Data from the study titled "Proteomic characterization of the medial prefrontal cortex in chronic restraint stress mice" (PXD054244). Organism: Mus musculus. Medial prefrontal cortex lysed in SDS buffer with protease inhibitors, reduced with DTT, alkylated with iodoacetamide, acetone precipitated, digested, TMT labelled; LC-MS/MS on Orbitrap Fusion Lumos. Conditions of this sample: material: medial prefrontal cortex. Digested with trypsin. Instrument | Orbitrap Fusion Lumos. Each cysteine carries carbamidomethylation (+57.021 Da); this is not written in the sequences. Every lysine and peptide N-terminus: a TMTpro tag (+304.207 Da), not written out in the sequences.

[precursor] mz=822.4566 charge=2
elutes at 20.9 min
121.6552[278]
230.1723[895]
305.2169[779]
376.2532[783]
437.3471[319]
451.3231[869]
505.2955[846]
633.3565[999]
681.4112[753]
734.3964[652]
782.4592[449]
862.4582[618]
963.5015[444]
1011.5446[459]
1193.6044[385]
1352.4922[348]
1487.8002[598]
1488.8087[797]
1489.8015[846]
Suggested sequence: AEQTQTTEK
Probability correct: 90%
Other candidates: none found
Modifications: only the fixed ones; Mass error: -2.2 ppm; Intensity explained: 66%; Species: Mus musculus; Neutral mass: 1642.899 Da; Stretches of unproven order: T7-E8
Annotated peaks: 633.3565: b3; 451.3231: y1; 505.2955: b2; 376.2532: b1; 305.2169: intact tag; 681.4112: y3; 734.3964: b4; 862.4582: b5; 1011.5446: y6; 782.4592: y4; 963.5015: b6; 1193.6044: b8